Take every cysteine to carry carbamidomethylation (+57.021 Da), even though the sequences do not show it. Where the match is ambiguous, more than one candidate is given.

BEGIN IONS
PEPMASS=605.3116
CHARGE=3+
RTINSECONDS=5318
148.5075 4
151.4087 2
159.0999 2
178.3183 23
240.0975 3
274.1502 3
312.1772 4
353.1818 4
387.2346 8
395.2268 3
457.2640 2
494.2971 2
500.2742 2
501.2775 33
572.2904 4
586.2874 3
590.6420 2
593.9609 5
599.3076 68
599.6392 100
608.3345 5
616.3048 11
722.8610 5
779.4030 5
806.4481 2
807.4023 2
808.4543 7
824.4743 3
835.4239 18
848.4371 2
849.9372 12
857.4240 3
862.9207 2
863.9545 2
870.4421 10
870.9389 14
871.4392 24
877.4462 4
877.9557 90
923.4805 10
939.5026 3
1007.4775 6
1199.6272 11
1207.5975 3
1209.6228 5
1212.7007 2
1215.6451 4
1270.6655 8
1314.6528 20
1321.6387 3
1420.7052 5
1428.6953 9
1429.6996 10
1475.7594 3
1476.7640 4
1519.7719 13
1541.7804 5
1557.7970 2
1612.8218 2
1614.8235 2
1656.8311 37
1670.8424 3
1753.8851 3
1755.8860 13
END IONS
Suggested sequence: QQLNDIYDSLNVVHR
Est. probability: 0.50
Other contenders: QQLNDLYDSLNVVHR (0.50)
Mass alone cannot separate the I and L versions.
Measured neutral mass: 1812.913 Da
Peak identities for the first candidate: 159.0999 z1; 240.0975 b2-NH3; 274.1502 c2; 312.1772 y2; 353.1818 b3-NH3; 387.2346 c3; 395.2268 z3; 494.2971 z4; 501.2775 c4; 599.3076 precursor-H2O^3; 599.6392 precursor-NH3^3; 608.3345 z5; 616.3048 c5; 722.8610 y12^2; 779.4030 y13^2; 808.4543 z7; 824.4743 y7; 835.4239 z14^2; 923.4805 z8; 939.5026 y8; 1007.4775 c8; 1199.6272 z10; 1207.5975 c10; 1215.6451 y10; 1314.6528 z11; 1321.6387 c11; 1420.7052 c12; 1428.6953 z12; 1429.6996 z12+H; 1519.7719 c13; 1541.7804 z13; 1557.7970 y13; 1656.8311 c14; 1670.8424 z14+H

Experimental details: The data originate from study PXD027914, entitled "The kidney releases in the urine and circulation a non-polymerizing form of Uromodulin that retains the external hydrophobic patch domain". The study asks whether a non-polymerizing form of uromodulin that keeps the external hydrophobic patch (THP+EHP) exists in urine and serum. Uromodulin was immunoprecipitated from human urine (after removing polymerizing THP) or from serum and digested with trypsin or chymotrypsin to map its C terminus by LC-MS/MS with different fragmentation modes. Recorded for this sample: organism: Homo sapiens; method: Orbitrap Fusion Lumos, trypsin digest, EThcD. The peptides come from proteins digested with trypsin. These are EThcD spectra.